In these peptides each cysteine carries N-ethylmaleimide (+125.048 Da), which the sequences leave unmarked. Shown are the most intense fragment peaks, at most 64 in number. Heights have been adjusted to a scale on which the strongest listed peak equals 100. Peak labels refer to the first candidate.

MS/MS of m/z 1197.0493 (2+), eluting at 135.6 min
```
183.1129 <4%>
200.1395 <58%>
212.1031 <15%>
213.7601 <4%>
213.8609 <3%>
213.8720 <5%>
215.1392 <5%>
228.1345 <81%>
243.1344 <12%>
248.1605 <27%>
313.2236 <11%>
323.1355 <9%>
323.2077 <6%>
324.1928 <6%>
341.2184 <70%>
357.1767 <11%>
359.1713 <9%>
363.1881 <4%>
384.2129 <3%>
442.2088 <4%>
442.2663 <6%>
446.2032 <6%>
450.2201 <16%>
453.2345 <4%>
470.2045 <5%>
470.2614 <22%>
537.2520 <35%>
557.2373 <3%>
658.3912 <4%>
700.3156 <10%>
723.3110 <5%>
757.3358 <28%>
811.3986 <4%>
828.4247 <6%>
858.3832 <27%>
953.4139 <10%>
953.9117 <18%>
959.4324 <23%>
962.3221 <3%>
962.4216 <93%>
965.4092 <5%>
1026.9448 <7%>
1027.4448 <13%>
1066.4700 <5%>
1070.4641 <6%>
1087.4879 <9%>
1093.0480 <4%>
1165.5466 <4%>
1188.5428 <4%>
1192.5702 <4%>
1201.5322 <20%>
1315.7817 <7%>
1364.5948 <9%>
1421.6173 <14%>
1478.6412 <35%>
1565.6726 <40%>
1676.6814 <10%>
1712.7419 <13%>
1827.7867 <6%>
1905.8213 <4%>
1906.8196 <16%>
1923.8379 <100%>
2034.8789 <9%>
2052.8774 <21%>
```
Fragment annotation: 248.1605 -> y2 +TK, 363.1881 -> y3 +D, 450.2201 -> y4 +S, 537.2520 -> y5 +S, 700.3156 -> y6 +Y, 757.3358 -> y7 +G, 858.3832 -> y8 +T, 959.4324 -> y9 +T, 1087.4879 -> y10 +Q, 1201.5322 -> y11 +N, 1364.5948 -> y12 +Y, 1421.6173 -> y13 +G, 1478.6412 -> y14 +G, 1565.6726 -> y15 +S, 1712.7419 -> y16 +F, 1923.8379 -> y18 +PN, 962.4216 -> y18²⁺, 2052.8774 -> y19 +E, 1026.9448 -> y19²⁺, 228.1345 -> b2 +NL, 341.2184 -> b3 +I, 470.2614 -> b4 +E, 828.4247 -> b7 +PNF, 1192.5702 -> b11, 1070.4641 -> y10-NH3, 1905.8213 -> y18-H2O, 1906.8196 -> y18-NH3, 953.4139 -> y18-H2O²⁺, 953.9117 -> y18-NH3²⁺, 2034.8789 -> y19-H2O, 323.2077 -> b3-H2O, 324.1928 -> b3-NH3, 453.2345 -> b4-NH3, 811.3986 -> b7-NH3, 200.1395 -> a2, 313.2236 -> a3, 442.2663 -> a4, 1188.5428 -> precursor-NH3²⁺, 212.1031 -> int. PN, 215.1392 -> int. IE-CO, 243.1344 -> int. IE, 359.1713 -> int. PNF, 446.2032 -> int. PNFS, 1027.4448 -> y19²⁺ iso1
Assignment: NLIEPNFSGGYNQTTGYSSDTK (0.99)
Elemental formula: C103H153N27O39; Precursor mass error: +0.9 ppm; Bond coverage: 18 of 21; From protein: Presequence protease, mitochondrial (CG3107, Q9V9E3); Protein's organism: Drosophila melanogaster; Precursor neutral mass: 2392.084 Da

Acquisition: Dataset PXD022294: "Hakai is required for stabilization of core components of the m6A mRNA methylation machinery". Sample species: Drosophila melanogaster. Conditions of this sample: strain: S2R+; material: cells; genotype: control knockdown (lacZ dsRNA). Protease: trypsin. Which instrument and fragmentation? Q Exactive Plus and HCD.